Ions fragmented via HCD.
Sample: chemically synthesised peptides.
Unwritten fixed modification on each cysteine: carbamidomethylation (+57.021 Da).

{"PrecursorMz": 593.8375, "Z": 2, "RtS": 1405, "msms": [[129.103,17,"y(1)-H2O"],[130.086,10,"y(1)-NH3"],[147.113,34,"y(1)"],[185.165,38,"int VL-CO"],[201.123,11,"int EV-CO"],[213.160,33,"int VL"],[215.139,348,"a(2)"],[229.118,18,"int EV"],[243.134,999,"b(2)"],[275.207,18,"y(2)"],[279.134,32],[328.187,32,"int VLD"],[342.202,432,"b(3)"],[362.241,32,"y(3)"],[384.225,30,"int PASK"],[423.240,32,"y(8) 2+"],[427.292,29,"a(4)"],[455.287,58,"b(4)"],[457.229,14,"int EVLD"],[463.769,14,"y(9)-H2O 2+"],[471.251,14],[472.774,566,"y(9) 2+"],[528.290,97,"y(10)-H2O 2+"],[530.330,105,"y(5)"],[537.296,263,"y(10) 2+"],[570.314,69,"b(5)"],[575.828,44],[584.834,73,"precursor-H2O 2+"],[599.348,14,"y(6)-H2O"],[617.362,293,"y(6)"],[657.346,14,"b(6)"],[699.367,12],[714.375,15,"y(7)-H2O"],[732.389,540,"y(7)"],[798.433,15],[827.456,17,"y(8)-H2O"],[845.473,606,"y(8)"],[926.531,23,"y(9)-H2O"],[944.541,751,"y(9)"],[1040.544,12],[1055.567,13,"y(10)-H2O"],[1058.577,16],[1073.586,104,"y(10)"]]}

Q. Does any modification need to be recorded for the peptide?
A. No, none.

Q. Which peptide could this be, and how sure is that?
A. IEVLDSPASKK
Probability: 0.99

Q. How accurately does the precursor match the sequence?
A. The calculated value is m/z 593.8375, and the resulting error is 0.0 ppm.

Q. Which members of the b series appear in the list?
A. b2, b3, b4, b5 and b6.

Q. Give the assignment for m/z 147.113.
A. m/z 147.113, ion y(1), the last residue (K), charge 1+.

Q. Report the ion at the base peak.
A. The signal at m/z 243.134 corresponds to b(2), namely the first 2 residues (IE), charge 1+.